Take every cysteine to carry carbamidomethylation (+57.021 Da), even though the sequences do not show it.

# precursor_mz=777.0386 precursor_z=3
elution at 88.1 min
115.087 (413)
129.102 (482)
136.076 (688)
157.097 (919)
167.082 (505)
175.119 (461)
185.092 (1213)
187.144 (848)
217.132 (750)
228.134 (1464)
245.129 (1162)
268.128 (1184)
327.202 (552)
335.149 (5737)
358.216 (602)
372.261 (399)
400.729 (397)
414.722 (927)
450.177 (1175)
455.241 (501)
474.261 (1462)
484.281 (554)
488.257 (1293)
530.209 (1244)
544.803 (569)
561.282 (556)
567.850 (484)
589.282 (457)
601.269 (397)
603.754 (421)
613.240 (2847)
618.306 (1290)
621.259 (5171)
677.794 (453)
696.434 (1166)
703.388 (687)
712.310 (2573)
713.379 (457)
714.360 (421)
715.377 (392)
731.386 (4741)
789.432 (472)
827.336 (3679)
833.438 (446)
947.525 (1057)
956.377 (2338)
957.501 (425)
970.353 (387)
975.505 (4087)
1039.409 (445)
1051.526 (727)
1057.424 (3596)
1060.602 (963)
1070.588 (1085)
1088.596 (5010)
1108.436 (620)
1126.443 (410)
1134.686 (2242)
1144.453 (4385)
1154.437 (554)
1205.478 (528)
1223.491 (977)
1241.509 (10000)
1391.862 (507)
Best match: (ac)-KFHYLPFLPSTEDVYDCR [firm, 99%]
Modifications: acetylation on the N-terminus
Formula: C108H153N25O31S
Calculated monoisotopic mass: 2328.0885 Da
Error: +2.3 ppm
Intensity explained: 79%
Backbone bonds with an ion: 15 of 17
Source protein: HLA class II histocompatibility antigen, DR alpha chain (HLA-DRA, P01903)
Position in protein: 172-189
Ion assignments: 136.076 is immonium Y; 157.097 is internal PS-CO; 167.082 is internal PS-H2O; 175.119 is y1; 185.092 is internal PS; 217.132 is internal PF-CO; 245.129 is internal PF; 335.149 is y2; 414.722 is b6^2; 450.177 is y3; 455.241 is b3; 488.257 is b7^2; 530.209 is internal PSTED; 544.803 is b8^2; 561.282 is internal FHYL; 613.240 is y4; 618.306 is b4; 621.259 is y10^2; 677.794 is y11^2; 703.388 is a5; 712.310 is y5; 713.379 is b5-H2O; 714.360 is b5-NH3; 731.386 is b5; 827.336 is y6; 956.377 is y7; 957.501 is b7-H2O; 975.505 is b7; 1039.409 is y8-H2O; 1057.424 is y8; 1060.602 is a8; 1070.588 is b8-H2O; 1088.596 is b8; 1126.443 is y9-H2O; 1144.453 is y9; 1223.491 is y10-H2O; 1241.509 is y10

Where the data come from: The biological material was derived from Homo sapiens. The proteins had been digested by trypsin. Peptide fragmentation: HCD.